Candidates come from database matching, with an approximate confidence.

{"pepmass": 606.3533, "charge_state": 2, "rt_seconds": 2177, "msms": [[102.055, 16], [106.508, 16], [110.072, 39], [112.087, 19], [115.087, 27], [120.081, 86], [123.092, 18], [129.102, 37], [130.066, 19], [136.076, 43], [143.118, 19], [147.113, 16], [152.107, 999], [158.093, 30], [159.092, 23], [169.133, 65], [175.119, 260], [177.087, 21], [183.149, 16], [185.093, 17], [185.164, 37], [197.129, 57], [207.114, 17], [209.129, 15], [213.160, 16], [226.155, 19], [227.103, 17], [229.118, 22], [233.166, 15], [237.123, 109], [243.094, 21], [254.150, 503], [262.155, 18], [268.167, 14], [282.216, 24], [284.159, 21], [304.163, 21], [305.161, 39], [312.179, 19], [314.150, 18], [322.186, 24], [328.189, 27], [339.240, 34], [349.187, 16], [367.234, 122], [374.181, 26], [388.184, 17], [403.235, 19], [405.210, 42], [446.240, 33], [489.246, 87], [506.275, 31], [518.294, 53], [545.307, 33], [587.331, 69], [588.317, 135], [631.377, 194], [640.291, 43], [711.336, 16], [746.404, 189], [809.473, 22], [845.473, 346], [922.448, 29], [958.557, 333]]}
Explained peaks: 175.119 y1, 304.163 y2, 405.210 y3, 518.294 y4, 631.377 y5, 746.404 y6, 845.473 y7, 958.557 y8, 254.150 b2, 367.234 b3, 158.093 y1-NH3, 388.184 y3-NH3, 237.123 b2-NH3, 226.155 a2, 339.240 a3, 185.164 int(IV-CO), 213.160 int(IV), 229.118 int(DL), 328.189 int(IVD), 102.055 imm. E, 112.087 imm. R-NH3
Peptide call: GK[Crotonyl]IVDLLTER
Estimated probability: 99%
Chemical formula: C54H94N14O17 | Backbone bonds with an ion: 8 of 9 | Taxon: Escherichia coli | Measured neutral mass: 1210.692 Da | Order not shown by the fragments: G1-K2

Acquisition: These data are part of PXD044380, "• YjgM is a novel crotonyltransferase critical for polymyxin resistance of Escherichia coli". Taxonomy: Escherichia coli. Recorded for this sample: material: whole-cell protein; genotype: wild type; extract: crotonyl-lysine peptide enrichment. Protease: trypsin. The spectra come from Q Exactive, and fragmentation was by HCD.